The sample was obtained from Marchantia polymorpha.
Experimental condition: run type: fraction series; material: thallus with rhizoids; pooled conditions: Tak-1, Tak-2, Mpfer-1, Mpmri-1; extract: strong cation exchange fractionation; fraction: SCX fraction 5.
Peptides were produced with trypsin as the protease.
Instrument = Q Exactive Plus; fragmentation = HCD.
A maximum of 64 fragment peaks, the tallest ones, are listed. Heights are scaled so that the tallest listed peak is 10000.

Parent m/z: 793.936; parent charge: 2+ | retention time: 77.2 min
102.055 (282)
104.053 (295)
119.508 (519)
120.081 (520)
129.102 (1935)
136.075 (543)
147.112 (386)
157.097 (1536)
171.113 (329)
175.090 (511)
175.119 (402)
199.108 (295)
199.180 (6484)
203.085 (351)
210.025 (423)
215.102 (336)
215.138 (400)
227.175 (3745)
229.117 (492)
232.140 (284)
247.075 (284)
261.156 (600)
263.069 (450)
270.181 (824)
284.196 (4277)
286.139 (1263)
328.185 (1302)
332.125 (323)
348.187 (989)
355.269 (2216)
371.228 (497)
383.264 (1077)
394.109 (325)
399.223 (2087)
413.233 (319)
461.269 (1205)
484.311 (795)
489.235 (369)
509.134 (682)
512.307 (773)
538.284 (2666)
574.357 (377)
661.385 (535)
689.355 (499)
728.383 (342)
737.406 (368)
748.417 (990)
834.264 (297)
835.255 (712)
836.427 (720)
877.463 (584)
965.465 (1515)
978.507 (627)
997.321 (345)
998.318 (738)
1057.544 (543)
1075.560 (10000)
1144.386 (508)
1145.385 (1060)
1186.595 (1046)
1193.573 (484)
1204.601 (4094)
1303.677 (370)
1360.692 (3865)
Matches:
1. IIGVEPTESSILSGGK	99%
Explained intensity: 79% | Backbone bonds with an ion: 13 of 15 | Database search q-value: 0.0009 | From protein: Cysteine synthase (AXG93_4510s1100, A0A176WGR1) | Protein's organism: Marchantia polymorpha | Observed mass: 1585.857 Da
Peak labels: 1075.560 (y11); 199.180 (a2); 284.196 (b3); 1204.601 (y12); 1360.692 (y14); 227.175 (b2); 538.284 (y11++); 355.269 (a4); 399.223 (internal IGVE); 129.102 (y1-H2O); 157.097 (internal GV); 286.139 (internal GVE); 461.269 (y5); 383.264 (b4); 1186.595 (y12-H2O); 748.417 (y8); 348.187 (y4); 270.181 (internal IGV); 484.311 (a5); 512.307 (b5); 978.507 (y10); 261.156 (y3); 877.463 (y9); 1057.544 (y11-H2O); 661.385 (y7); 371.228 (internal ILSG); 229.117 (internal VE); 147.112 (y1); 574.357 (y6); 1303.677 (y13); 728.383 (y15-H2O++); 171.113 (internal IG); 199.108 (internal PT); 102.055 (Imm-E)